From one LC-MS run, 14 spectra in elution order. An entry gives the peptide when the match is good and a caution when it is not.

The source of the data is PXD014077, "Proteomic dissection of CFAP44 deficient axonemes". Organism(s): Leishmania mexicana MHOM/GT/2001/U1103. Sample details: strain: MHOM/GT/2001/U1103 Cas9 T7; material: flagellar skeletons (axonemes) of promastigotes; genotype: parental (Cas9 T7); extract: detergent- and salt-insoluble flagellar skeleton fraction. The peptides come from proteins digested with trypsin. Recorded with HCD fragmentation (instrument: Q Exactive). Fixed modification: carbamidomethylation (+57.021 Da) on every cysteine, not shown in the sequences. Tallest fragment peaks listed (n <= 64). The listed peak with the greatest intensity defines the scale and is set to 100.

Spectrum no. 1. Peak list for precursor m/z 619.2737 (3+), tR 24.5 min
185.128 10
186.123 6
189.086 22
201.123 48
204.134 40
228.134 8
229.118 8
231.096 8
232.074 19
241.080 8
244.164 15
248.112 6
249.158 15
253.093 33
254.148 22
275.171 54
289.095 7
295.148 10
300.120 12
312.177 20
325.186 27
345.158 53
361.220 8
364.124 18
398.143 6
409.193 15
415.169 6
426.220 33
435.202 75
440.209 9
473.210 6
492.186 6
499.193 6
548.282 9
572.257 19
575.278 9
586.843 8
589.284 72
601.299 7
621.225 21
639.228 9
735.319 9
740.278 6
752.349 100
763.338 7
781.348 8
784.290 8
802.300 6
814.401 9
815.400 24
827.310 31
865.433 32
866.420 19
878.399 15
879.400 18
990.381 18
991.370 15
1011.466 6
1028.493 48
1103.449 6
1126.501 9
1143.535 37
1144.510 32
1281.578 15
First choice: STEEQHDYIYYNHR isolated at M+1
Confidence: secure
Modified residues: none; Measured neutral mass: 1854.799 Da (M+1 peak)
Interpreted peaks: 189.086 b(2), 295.148 y(4)^2, 300.120 b(3)-H2O, 312.177 y(2), 409.193 y(3)-NH3, 415.169 internal YNH, 426.220 y(3), 572.257 y(8)^2, 589.284 y(4), 735.319 y(5)-NH3, 752.349 y(5), 827.310 b(7), 865.433 y(6), 990.381 b(8), 1011.466 y(7)-NH3, 1028.493 y(7), 1103.449 b(9), 1126.501 y(8)-NH3, 1143.535 y(8)

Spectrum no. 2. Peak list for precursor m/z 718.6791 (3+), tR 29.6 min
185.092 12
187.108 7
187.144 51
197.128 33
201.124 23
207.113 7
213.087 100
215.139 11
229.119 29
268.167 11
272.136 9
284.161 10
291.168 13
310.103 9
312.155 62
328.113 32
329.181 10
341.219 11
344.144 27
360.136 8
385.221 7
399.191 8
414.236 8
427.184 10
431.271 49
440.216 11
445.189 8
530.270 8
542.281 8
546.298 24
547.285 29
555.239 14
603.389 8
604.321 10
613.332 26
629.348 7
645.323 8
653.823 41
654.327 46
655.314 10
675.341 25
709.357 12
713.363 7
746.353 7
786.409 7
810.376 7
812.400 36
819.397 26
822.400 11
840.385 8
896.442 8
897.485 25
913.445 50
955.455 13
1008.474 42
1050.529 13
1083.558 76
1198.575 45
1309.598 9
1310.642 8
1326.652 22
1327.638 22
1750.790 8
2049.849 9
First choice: ATLDDPDVQN(+0.98)GITHEDRQK isolated at M+1
Confidence: probable
Modified residues: deamidation on N10; Measured neutral mass: 2153.015 Da (M+1 peak)
Interpreted peaks: 268.167 b(3)-H2O, 312.155 internal PDV, 328.113 internal DDP, 344.144 internal LDD, 427.184 internal DPDV, 431.271 y(3), 440.216 internal PDVQ, 445.189 internal TLDD, 542.281 y(9)^2, 546.298 y(4), 555.239 internal PDVQN(+0.98), 655.314 y(11)-NH3^2, 675.341 y(5), 713.363 y(12)^2, 812.400 y(6), 819.397 y(14)^2, 913.445 y(7), 1083.558 y(9), 1198.575 y(10), 1309.598 y(11)-NH3, 1326.652 y(11)

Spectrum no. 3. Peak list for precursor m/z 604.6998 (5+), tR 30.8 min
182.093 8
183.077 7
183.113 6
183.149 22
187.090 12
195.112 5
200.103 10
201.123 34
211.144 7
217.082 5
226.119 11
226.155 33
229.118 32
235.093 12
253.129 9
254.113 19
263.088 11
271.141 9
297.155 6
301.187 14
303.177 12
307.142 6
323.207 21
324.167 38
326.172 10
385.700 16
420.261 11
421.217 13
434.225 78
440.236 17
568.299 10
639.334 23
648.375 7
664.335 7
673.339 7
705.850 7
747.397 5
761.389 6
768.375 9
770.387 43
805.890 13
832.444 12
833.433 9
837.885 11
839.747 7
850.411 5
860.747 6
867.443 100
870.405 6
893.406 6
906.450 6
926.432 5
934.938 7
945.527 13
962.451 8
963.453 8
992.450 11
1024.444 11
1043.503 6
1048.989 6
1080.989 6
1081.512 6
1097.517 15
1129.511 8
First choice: QAAAPPPKPLDEEAEM(+15.99)QRQFEAQHQR isolated at M+1
Confidence: secure
Modified residues: oxidation on M16; Measured neutral mass: 3018.463 Da (M+1 peak)
Interpreted peaks: 182.093 b(2)-H2O, 183.077 b(2)-NH3, 200.103 b(2), 253.129 b(3)-H2O, 254.113 b(3)-NH3, 271.141 b(3), 303.177 y(2), 323.207 internal PPK, 324.167 b(4)-H2O, 326.172 internal PLD, 420.261 internal PPPK, 421.217 b(5)-H2O, 440.236 y(3), 568.299 y(4), 639.334 y(5), 648.375 internal PPKPLD, 664.335 y(10)^2, 768.375 y(6), 805.890 y(13)-CH4SO^2, 837.885 y(13)^2, 860.747 y(21)^3, 893.406 y(14)-H2O^2, 992.450 y(16)-CH4SO^2, 1024.444 y(16)^2, 1043.503 y(8), 1048.989 y(17)-CH4SO^2, 1080.989 y(17)^2, 1097.517 y(18)-CH4SO^2, 1129.511 y(18)^2

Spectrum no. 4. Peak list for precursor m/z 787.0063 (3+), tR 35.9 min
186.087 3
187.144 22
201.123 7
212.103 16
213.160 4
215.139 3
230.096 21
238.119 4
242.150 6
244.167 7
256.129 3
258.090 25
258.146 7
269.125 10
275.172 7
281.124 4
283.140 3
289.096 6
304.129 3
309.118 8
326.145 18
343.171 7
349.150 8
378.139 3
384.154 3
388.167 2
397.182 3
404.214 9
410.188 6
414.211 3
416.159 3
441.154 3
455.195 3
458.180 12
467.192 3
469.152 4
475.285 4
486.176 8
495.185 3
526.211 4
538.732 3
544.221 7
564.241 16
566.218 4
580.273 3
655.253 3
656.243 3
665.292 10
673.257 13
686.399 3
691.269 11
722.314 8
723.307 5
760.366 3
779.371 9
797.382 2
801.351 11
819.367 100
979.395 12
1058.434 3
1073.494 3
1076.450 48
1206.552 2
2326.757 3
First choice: TLQGYYAPNGGCPCPGTCGAEK isolated at M+1
Confidence: probable
Modified residues: only the fixed ones; Measured neutral mass: 2357.997 Da (M+1 peak)
Interpreted peaks: 186.087 internal QG, 187.144 a(2), 212.103 internal PN, 215.139 b(2), 230.096 internal CP-CO, 238.119 internal PGT-H2O, 242.150 internal LQ, 256.129 internal PGT, 258.090 internal CP, 258.146 y(2)-H2O, 269.125 internal PNG, 283.140 internal APN, 289.096 internal CGA, 326.145 internal PNGG, 349.150 internal QGY, 384.154 internal GYY, 404.214 y(4), 410.188 y(8)^2, 416.159 internal CPGT, 455.195 internal GYYA, 486.176 internal PNGGC, 538.732 y(10)^2, 544.221 internal PGTCGA, 564.241 y(5), 665.292 y(6), 722.314 y(7), 779.371 b(7)-H2O, 797.382 b(7), 801.351 y(8)-H2O, 819.367 y(8), 979.395 y(9), 1058.434 y(10)-H2O, 1076.450 y(10)

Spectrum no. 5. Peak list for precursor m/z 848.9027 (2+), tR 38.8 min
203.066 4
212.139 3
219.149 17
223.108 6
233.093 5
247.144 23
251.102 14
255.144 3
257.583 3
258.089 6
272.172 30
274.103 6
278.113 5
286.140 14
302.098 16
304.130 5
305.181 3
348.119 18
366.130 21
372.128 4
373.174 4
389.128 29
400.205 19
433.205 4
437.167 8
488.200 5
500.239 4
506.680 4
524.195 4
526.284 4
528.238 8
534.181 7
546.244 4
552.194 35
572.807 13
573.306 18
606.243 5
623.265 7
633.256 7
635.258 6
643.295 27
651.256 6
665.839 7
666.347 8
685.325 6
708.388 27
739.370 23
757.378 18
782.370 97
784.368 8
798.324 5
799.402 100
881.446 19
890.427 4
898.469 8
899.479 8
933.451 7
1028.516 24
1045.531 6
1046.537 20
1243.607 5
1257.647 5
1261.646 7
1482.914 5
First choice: YSDADVFVPCGGRPR isolated at M+1
Confidence: secure
Modified residues: only the fixed ones; Measured neutral mass: 1695.791 Da (M+1 peak)
Interpreted peaks: 203.066 internal SD, 219.149 internal VF-CO, 223.108 a(2), 233.093 b(2)-H2O, 247.144 internal VF, 251.102 b(2), 255.144 y(2)-NH3, 258.089 internal PC, 272.172 y(2), 274.103 internal SDA, 286.140 internal ADV, 302.098 internal DAD, 348.119 b(3)-H2O, 366.130 b(3), 389.128 internal SDAD, 400.205 y(7)^2, 437.167 b(4), 524.195 a(5), 528.238 internal PCGGR, 534.181 b(5)-H2O, 552.194 b(5), 572.807 y(10)^2, 573.306 y(10)^2 isotope, 623.265 a(6), 633.256 b(6)-H2O, 651.256 b(6), 665.839 y(12)^2, 685.325 y(6)-NH3, 782.370 y(7)-NH3, 798.324 b(7), 799.402 y(7), 881.446 y(8)-NH3, 898.469 y(8), 899.479 y(8) isotope, 1028.516 y(9)-NH3, 1045.531 y(9), 1046.537 y(9) isotope

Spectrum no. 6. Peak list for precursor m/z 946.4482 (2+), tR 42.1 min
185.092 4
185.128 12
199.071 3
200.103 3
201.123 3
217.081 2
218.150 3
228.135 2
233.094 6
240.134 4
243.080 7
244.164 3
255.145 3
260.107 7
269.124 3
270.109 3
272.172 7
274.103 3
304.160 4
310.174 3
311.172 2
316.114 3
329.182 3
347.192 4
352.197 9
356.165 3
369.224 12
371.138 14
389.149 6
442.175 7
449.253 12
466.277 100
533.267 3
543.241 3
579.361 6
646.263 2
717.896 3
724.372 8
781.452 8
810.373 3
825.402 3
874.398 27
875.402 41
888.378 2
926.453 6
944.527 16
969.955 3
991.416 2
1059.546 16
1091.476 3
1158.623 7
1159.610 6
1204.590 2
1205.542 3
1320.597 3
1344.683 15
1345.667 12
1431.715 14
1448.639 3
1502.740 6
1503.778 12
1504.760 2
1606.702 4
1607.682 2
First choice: EMQASGEVDYTTIPPPR isolated at M+1
Confidence: secure
Modified residues: none; Measured neutral mass: 1890.882 Da (M+1 peak)
Interpreted peaks: 200.103 internal QA, 233.094 a(2), 243.080 b(2)-H2O, 255.145 y(2)-NH3, 260.107 internal MQ, 272.172 y(2), 274.103 internal SGE, 352.197 y(3)-NH3, 369.224 y(3), 371.138 b(3)-H2O, 389.149 b(3), 442.175 b(4)-H2O, 449.253 y(4)-NH3, 466.277 y(4), 579.361 y(5), 781.452 y(7), 944.527 y(8), 1059.546 y(9), 1158.623 y(10), 1344.683 y(12), 1431.715 y(13), 1502.740 y(14)

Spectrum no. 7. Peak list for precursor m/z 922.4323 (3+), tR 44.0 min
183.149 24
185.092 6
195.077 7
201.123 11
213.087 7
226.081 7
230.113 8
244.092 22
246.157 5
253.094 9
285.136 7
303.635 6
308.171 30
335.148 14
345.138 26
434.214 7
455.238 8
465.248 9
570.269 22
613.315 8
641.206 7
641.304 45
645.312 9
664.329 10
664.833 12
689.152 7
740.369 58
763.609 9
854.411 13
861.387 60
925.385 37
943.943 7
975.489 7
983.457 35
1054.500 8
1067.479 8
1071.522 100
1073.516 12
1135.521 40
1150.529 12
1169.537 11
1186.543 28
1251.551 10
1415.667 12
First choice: VAHFDAVNETTVTQDPISEQM(+15.99)VCR isolated at M+2
Confidence: probable
Modified residues: oxidation on M21; Measured neutral mass: 2764.275 Da (M+2 peak)
Interpreted peaks: 308.171 b(3), 335.148 y(2), 345.138 internal NET, 434.214 y(3), 455.238 b(4), 570.269 b(5), 641.304 b(6), 645.312 y(5)-CH4SO, 740.369 b(7), 854.411 b(8), 861.387 y(7)-CH4SO, 925.385 y(7), 983.457 b(9), 1067.479 b(10)-NH3, 1071.522 y(9)-CH4SO, 1135.521 y(9), 1186.543 y(10)-CH4SO

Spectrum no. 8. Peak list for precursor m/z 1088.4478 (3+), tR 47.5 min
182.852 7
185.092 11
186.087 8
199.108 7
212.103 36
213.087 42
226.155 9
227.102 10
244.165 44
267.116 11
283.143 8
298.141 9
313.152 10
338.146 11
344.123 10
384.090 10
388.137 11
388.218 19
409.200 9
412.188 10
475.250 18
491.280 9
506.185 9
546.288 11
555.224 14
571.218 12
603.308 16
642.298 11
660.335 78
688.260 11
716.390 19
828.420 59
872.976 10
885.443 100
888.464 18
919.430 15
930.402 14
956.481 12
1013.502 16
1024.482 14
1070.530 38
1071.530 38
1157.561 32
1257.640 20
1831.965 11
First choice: MYQSMGGGAGGMPGGMPDM(+15.99)SGMSGGAGPAGGASSGPK isolated at M+2
Confidence: outside chance
Next best: MYQSM(+15.99)GGGAGGMPGGMPDMSGMSGGAGPAGGASSGPK isolated at M+2 (outside chance); MYQSMGGGAGGMPGGM(+15.99)PDMSGMSGGAGPAGGASSGPK isolated at M+2 (outside chance); MYQSMGGGAGGM(+15.99)PGGMPDMSGMSGGAGPAGGASSGPK isolated at M+2 (outside chance)
Measured neutral mass: 3262.322 Da (M+2 peak)
Interpreted peaks, taking the likeliest candidate: 185.092 internal PD-CO, 186.087 internal GGA, 212.103 internal PGG, 213.087 internal PD, 226.155 y(2)-H2O, 244.165 y(2), 267.116 a(2), 388.218 y(4), 475.250 y(5), 546.288 y(6), 555.224 internal PGGMPD, 603.308 y(7), 660.335 y(8), 828.420 y(10), 885.443 y(11), 956.481 y(12), 1013.502 y(13), 1070.530 y(14), 1071.530 y(14) isotope, 1157.561 y(15)

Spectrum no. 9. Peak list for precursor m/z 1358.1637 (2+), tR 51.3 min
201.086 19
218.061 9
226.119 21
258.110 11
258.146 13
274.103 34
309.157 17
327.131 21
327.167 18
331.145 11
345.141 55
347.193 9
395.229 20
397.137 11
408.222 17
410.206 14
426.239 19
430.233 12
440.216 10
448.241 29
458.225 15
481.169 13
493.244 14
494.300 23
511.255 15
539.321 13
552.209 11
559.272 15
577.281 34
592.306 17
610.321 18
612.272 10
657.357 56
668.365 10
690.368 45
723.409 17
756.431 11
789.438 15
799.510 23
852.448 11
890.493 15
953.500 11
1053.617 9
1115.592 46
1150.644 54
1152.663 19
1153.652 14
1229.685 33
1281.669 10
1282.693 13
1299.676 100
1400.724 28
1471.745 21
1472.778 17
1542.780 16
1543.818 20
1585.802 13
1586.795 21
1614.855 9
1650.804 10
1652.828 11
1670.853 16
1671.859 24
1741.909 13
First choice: SGEAIGNN(+0.98)GTAAGAAATPSPQTVIETAEK isolated at M+1
Confidence: favoured
Next best: SGEAIGN(+0.98)NGTAAGAAATPSPQTVIETAEK isolated at M+1 (outside chance)
Measured neutral mass: 2714.313 Da (M+1 peak)
Interpreted peaks, taking the likeliest candidate: 201.086 internal EA, 226.119 internal PQ, 258.110 internal GEA, 258.146 y(2)-H2O, 274.103 b(3), 309.157 internal PQT-H2O, 327.131 b(4)-H2O, 327.167 internal PQT, 345.141 b(4), 347.193 y(3), 410.206 internal PSPQ, 430.233 y(4)-H2O, 440.216 b(5)-H2O, 448.241 y(4), 458.225 b(5), 511.255 internal PSPQT, 539.321 internal PQTVI, 559.272 y(5)-H2O, 577.281 y(5), 610.321 internal PSPQTV, 612.272 b(7)-NH3, 668.365 internal PQTVIE, 690.368 y(6), 789.438 y(7), 890.493 y(8), 1115.592 y(10), 1281.669 y(12)-H2O, 1299.676 y(12), 1400.724 y(13), 1471.745 y(14), 1542.780 y(15), 1652.828 y(17)-H2O, 1670.853 y(17), 1671.859 y(17) isotope, 1741.909 y(18)

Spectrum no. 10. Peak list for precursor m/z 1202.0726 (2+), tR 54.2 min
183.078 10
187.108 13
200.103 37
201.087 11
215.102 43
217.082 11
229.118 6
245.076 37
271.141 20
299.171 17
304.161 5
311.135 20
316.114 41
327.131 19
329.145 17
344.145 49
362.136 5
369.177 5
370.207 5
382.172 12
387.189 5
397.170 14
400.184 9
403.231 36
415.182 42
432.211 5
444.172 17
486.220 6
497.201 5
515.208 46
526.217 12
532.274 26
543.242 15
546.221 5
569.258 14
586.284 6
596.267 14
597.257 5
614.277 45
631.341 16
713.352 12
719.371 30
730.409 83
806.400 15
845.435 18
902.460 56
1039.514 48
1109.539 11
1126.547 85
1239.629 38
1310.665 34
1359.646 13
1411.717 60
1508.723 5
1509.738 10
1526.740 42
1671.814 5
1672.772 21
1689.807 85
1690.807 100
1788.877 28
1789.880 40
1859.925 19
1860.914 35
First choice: VDEAQAVYDTALSHGDVVEVER isolated at M+1
Confidence: secure
Modified residues: none; Measured neutral mass: 2402.131 Da (M+1 peak)
Interpreted peaks: 183.078 internal EA-H2O, 187.108 a(2), 200.103 internal AQ, 201.087 internal EA, 215.102 b(2), 217.082 internal DT, 229.118 internal VE, 245.076 internal DE, 271.141 internal AQA, 299.171 internal QAV, 304.161 y(2), 311.135 internal EAQ-H2O, 316.114 internal DEA, 329.145 internal EAQ, 344.145 b(3), 370.207 internal AQAV, 387.189 a(4), 397.170 b(4)-H2O, 400.184 internal EAQA, 403.231 y(3), 415.182 b(4), 444.172 internal DEAQ, 526.217 b(5)-NH3, 532.274 y(4), 543.242 b(5), 586.284 a(6), 596.267 b(6)-H2O, 597.257 b(6)-NH3, 614.277 b(6), 631.341 y(5), 713.352 b(7), 730.409 y(6), 845.435 y(7), 902.460 y(8), 1039.514 y(9), 1126.547 y(10), 1239.629 y(11), 1310.665 y(12), 1411.717 y(13), 1508.723 y(14)-H2O, 1509.738 y(14)-H2O isotope, 1526.740 y(14), 1671.814 y(15)-H2O, 1689.807 y(15), 1690.807 y(15) isotope, 1788.877 y(16), 1789.880 y(16) isotope, 1859.925 y(17), 1860.914 y(17) isotope

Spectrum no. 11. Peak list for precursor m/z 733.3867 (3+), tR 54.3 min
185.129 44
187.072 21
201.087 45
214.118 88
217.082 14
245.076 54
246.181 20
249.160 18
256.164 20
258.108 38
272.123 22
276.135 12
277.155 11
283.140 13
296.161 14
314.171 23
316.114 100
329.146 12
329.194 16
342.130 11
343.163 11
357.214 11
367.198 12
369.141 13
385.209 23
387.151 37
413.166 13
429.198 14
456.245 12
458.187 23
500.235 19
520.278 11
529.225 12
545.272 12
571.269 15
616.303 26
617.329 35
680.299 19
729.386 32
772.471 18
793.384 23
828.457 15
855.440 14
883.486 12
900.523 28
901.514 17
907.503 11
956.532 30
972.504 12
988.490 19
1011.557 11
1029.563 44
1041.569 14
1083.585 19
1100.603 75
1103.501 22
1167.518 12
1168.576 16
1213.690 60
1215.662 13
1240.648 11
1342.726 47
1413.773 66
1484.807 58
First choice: AAAADEALAAELAEQQRLEVK isolated at M+1
Confidence: secure
Modified residues: none; Measured neutral mass: 2197.138 Da (M+1 peak)
Interpreted peaks: 214.118 b(3), 246.181 y(2), 256.164 internal ALA, 258.108 internal AAD, 272.123 internal AAE, 296.161 internal EAL-H2O, 314.171 internal EAL, 316.114 internal ADE, 329.146 internal AEQ, 357.214 y(3)-H2O, 385.209 internal EALA, 387.151 internal AADE, 429.198 internal DEAL, 529.225 b(6), 772.471 y(6), 855.440 b(17)^2, 883.486 y(7)-NH3, 900.523 y(7), 1011.557 y(8)-H2O, 1029.563 y(8), 1083.585 y(9)-NH3, 1100.603 y(9), 1168.576 b(13), 1213.690 y(10), 1342.726 y(11), 1413.773 y(12), 1484.807 y(13)

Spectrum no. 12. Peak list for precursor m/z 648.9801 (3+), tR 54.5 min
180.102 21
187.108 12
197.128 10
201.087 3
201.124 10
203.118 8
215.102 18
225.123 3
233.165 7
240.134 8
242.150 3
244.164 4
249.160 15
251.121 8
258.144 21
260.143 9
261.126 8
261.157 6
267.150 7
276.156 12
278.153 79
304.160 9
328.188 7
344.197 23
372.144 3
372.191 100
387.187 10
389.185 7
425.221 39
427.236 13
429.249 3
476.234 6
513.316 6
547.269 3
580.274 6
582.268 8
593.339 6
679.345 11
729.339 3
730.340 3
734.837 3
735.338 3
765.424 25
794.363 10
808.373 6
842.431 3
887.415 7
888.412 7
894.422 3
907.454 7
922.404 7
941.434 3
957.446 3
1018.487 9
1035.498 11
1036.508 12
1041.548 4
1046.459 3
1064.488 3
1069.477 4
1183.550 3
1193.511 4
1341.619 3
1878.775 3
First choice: VDLFFYRDPNEAAEEK isolated at M+2
Confidence: probable
Modified residues: none; Measured neutral mass: 1943.918 Da (M+2 peak)
Interpreted peaks: 187.108 a(2), 215.102 b(2), 258.144 y(2)-H2O, 276.156 y(2), 328.188 b(3), 387.187 y(3)-H2O, 476.234 y(4), 547.269 y(5), 734.837 y(12)^2, 735.338 y(12)^2 isotope, 808.373 y(13)^2, 887.415 y(8), 888.412 y(8) isotope

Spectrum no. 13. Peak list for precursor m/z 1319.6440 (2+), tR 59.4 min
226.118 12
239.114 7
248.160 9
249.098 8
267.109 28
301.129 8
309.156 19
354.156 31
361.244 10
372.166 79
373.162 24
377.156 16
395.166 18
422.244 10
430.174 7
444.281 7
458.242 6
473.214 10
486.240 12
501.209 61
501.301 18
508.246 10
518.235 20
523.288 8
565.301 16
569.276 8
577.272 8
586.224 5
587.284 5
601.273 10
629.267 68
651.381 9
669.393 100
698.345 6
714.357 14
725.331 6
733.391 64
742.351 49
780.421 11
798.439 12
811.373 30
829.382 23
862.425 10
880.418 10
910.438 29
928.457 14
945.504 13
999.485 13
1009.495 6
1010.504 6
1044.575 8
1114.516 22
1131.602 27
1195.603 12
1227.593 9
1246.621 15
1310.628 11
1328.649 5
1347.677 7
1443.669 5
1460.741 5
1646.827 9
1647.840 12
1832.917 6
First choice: AYHEQLSVADITN(+0.98)SVFEPAGM(+15.99)LTK
Confidence: secure
Modified residues: deamidation on N13 and oxidation on M21; Measured neutral mass: 2637.273 Da
Interpreted peaks: 226.118 internal PAG, 239.114 internal HE-CO, 248.160 y(2), 249.098 internal HE-H2O, 267.109 internal HE, 301.129 internal YH, 354.156 b(3)-H2O, 361.244 y(3), 372.166 b(3), 377.156 internal HEQ-H2O, 395.166 internal HEQ, 430.174 internal YHE, 444.281 y(4)-CH4SO, 473.214 a(4), 486.240 internal PAGM(+15.99)L, 501.209 b(4), 501.301 y(5)-CH4SO, 565.301 y(5), 587.284 internal PAGM(+15.99)LT, 601.273 a(5), 629.267 b(5), 669.393 y(7)-CH4SO, 714.357 a(6), 725.331 b(6)-NH3, 733.391 y(7), 742.351 b(6), 798.439 y(8)-CH4SO, 811.373 b(7)-H2O, 829.382 b(7), 862.425 y(8), 880.418 b(16)-NH3^2, 910.438 b(8)-H2O, 928.457 b(8), 945.504 y(9)-CH4SO, 999.485 b(9), 1009.495 y(9), 1010.504 y(9) isotope, 1044.575 y(10)-CH4SO, 1114.516 b(10), 1131.602 y(11)-CH4SO, 1195.603 y(11), 1227.593 b(11), 1246.621 y(12)-CH4SO, 1310.628 y(12), 1328.649 b(12), 1347.677 y(13)-CH4SO, 1443.669 b(13), 1646.827 y(16)-CH4SO, 1647.840 y(16)-CH4SO isotope, 1832.917 y(18)-CH4SO

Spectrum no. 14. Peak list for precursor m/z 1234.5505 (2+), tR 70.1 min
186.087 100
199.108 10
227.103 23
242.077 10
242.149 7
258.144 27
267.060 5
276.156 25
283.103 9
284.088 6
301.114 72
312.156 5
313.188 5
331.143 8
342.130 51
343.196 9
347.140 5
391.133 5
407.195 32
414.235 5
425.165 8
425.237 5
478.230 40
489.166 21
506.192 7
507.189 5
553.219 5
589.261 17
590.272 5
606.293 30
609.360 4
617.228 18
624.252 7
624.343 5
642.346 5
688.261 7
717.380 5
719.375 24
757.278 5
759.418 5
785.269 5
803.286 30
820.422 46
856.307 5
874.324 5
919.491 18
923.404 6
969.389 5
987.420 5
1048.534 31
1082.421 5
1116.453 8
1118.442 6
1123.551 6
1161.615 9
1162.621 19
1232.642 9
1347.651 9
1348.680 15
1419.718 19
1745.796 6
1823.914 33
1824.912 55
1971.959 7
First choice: NADMPEDM(+15.99)QADAIEVTLQAMEK isolated at M+2
Confidence: probable
Modified residues: oxidation on M8; Measured neutral mass: 2467.086 Da (M+2 peak)
Interpreted peaks: 186.087 b(2), 199.108 internal PE-CO, 227.103 internal PE, 242.149 internal LQ, 258.144 y(2)-H2O, 276.156 y(2), 283.103 b(3)-H2O, 284.088 b(3)-NH3, 301.114 b(3), 313.188 internal LQA, 331.143 internal QAM, 342.130 internal PED, 343.196 internal TLQ, 347.140 internal M(+15.99)QA, 407.195 y(3), 414.235 internal TLQA, 478.230 y(4), 489.166 internal PEDM(+15.99), 589.261 y(5)-NH3, 606.293 y(5), 688.261 internal PEDM(+15.99)QA, 719.375 y(6), 820.422 y(7), 856.307 b(8)-CH4SO, 919.491 y(8), 1048.534 y(9), 1161.615 y(10), 1162.621 y(10) isotope